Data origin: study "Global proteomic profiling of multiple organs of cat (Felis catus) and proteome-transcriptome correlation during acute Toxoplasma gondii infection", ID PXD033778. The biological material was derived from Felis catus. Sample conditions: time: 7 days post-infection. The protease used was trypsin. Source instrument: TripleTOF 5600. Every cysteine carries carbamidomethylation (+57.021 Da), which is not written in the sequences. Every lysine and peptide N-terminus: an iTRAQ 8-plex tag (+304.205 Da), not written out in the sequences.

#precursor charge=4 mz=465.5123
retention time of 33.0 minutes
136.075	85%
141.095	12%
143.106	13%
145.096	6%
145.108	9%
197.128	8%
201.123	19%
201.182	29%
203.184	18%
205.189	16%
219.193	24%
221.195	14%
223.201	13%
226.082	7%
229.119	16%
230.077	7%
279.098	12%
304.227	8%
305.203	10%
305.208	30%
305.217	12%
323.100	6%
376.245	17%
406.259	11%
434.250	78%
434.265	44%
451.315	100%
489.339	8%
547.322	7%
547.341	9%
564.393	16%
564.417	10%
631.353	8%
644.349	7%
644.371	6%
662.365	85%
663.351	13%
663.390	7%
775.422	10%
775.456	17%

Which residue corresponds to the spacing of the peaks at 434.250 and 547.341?
Subtraction gives 113.091, which matches the residue mass of leucine or isoleucine (L/I) (113.084).

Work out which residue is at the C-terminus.
K (lysine).

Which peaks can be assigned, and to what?
451.315 (y1) | 662.365 (b3) | 136.075 (immonium Y) | 434.250 (b1) | 201.123 (internal LD-CO) | 775.456 (b4) | 229.119 (internal LD) | 564.393 (y2) | 279.098 (internal YD) | 406.259 (a1) | 547.341 (b2) | 644.349 (b3-H2O) | 230.077 (internal DN)

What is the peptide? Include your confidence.
ELDLYDNQIK
Estimated confidence: 99%

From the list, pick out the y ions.
y1 and y2.

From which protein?
Protein phosphatase 1 regulatory subunit 7 (PPP1R7, A0ABI7XGP7), residues 118 to 127.

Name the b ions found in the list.
b1, b2, b3 and b4.